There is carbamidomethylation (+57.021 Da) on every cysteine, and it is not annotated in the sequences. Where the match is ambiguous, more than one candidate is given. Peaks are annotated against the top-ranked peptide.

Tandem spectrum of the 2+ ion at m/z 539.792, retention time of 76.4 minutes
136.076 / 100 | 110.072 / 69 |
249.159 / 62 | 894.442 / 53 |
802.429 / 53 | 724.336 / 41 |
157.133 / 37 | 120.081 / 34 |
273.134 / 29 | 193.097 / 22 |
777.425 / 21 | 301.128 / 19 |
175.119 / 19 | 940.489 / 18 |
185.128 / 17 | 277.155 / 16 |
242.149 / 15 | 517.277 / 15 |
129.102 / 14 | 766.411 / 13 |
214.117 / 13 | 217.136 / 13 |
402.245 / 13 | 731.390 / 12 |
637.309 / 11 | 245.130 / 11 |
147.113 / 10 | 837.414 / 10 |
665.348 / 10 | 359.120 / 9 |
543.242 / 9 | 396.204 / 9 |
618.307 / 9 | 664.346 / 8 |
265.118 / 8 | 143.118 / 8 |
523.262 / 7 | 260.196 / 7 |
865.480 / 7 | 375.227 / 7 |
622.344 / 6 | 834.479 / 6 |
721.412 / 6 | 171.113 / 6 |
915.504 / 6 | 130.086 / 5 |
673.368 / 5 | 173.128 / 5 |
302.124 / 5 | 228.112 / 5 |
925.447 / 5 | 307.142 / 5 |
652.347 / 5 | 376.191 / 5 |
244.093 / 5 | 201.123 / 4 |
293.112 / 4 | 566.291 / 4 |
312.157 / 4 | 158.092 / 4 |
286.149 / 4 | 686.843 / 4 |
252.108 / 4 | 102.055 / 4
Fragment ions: immonium E 102.055; y1-H2O 129.102; y1-NH3 130.086; immonium Y 136.076; y1 147.113; a2 249.159; y2 260.196; b2 277.155; internal-NED 359.120; y3 375.227; y5 618.307; y6 731.390; y7 802.429; y8 915.504
Putative peptide: YIALNEDLK (prob. 80%); alternatively YLALNEDLK (prob. 20%)
Observed mass: 1077.569 Da

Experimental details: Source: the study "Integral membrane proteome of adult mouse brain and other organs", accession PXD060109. The sample under study is from Mus musculus. Recorded for this sample: genotype: wild type; material: spleen; extract: integral membrane fraction (carbonate-extracted); time: adult. Protease for the digest: trypsin.